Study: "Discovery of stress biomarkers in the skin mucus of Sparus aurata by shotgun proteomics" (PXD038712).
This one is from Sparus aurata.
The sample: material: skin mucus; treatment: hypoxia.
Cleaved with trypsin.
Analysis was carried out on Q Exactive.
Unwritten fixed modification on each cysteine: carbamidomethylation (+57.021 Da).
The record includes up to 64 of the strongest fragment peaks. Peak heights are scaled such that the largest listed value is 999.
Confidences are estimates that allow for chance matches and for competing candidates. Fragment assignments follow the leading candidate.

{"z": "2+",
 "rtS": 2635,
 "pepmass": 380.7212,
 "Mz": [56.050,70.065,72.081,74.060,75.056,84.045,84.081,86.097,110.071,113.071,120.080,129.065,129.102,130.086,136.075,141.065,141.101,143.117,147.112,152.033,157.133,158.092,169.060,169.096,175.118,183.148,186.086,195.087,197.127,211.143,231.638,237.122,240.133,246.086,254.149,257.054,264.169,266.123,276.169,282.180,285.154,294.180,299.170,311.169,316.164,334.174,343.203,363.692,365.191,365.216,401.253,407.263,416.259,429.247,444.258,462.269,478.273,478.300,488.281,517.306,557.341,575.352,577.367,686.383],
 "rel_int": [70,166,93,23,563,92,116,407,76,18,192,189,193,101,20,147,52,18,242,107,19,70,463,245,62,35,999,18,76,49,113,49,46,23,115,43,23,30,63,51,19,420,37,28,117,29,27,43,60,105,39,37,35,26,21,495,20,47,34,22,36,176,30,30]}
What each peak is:
  147.11 y1 +K
  294.18 y2 +F
  365.22 y3 +A
  462.27 y4 +P
  231.64 y4++
  575.35 y5 +L
  186.09 b2 +GQ
  299.17 b3 +L
  129.10 y1-H2O
  130.09 y1-NH3
  276.17 y2-H2O
  444.26 y4-H2O
  686.38 y6-NH3
  169.06 b2-NH3
  158.09 a2
  141.10 internal PA-CO
  169.10 internal PA
  183.15 internal LP-CO
  211.14 internal LP
  282.18 internal LPA
  316.16 internal PAF
  429.25 internal LPAF
  70.07 Imm-P
  84.05 Imm-Q-NH3
  84.08 Imm-K-NH3
  86.10 Imm-L/I
  120.08 Imm-F
Top candidate: GQLPAFK (99%)
PTMs: none
Theoretical neutral mass: 759.4279 Da
Error: -0.1 ppm
Bond coverage: 5 of 6